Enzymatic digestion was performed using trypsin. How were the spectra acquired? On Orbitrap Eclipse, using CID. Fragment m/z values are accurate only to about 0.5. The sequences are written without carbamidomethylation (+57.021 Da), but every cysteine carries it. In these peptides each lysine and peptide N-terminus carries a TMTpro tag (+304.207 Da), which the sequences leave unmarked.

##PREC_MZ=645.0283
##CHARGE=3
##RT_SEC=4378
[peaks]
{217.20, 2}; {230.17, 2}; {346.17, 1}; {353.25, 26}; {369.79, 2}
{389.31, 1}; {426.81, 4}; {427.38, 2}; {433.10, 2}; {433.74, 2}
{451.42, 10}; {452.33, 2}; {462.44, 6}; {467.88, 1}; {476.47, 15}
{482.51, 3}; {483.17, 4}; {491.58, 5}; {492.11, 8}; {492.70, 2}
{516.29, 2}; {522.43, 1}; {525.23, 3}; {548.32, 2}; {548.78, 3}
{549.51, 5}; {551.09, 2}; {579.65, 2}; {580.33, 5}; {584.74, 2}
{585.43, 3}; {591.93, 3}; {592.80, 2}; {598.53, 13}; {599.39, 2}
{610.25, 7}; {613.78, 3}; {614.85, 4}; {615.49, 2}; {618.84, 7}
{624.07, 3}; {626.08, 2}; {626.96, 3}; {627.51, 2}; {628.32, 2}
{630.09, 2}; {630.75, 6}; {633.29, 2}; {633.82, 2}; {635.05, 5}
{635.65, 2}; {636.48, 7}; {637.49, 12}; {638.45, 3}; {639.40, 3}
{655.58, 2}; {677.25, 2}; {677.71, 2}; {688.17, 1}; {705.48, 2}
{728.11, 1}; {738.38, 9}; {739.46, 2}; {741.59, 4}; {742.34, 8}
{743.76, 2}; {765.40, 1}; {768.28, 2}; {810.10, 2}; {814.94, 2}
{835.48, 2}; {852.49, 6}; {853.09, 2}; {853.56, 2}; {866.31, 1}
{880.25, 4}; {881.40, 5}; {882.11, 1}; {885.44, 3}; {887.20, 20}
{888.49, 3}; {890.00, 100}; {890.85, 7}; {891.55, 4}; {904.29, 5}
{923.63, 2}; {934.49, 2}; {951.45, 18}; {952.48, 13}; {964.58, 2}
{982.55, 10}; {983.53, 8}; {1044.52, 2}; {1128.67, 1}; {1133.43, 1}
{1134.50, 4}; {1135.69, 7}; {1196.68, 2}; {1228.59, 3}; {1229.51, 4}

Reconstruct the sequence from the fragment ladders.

At charge 3+, a precursor m/z of 645.0283 gives a neutral mass of 1932.063 Da.

y series, C-terminal residue first, counted from water plus a proton (19.018):
y1 451.42: +432.40 = K(+304.21)
y2 580.33: +128.91 = E
y3 637.49: +57.16 = G
y4 738.38: +100.89 = T
y5 885.44: +147.06 = F
y6 982.55: +97.11 = P
y8 1228.59: +246.04 = a gap that may be D + M, or F + V, or M(+15.99) + V (this step gives no order)
From the end of the y ladder to the whole peptide (MH+): 704.48 = an unread stretch

b-ion series, N-terminus onward, starting at 1.007 (a proton):
b? 705.48: +704.47 = an unread stretch
b? 852.49: +147.01 = F
b? 951.45: +98.96 = V

Reading, N- to C-terminus: [704.47 Da]FVPFTGEK (unresolved stretches are given as masses).

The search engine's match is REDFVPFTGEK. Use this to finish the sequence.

Gap 704.47 -> [TMTpro]-RED (704.378)
Total: 1932.060 Da calculated, 1932.063 Da from the precursor.

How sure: 99%
Explained peaks: b3++ (353.25); y1 (451.42); y1 M+1 (452.33); b5++ (476.47); y2 (580.33); b7++ (598.53); y8++ (614.85); y3 (637.49); y3 M+1 (638.45); b3 (705.48); y4 (738.38); y4 M+1 (739.46); b4 (852.49); y5 (885.44); b5 (951.45); b5 M+1 (952.48); y6 (982.55); y6 M+1 (983.53); y8 (1228.59)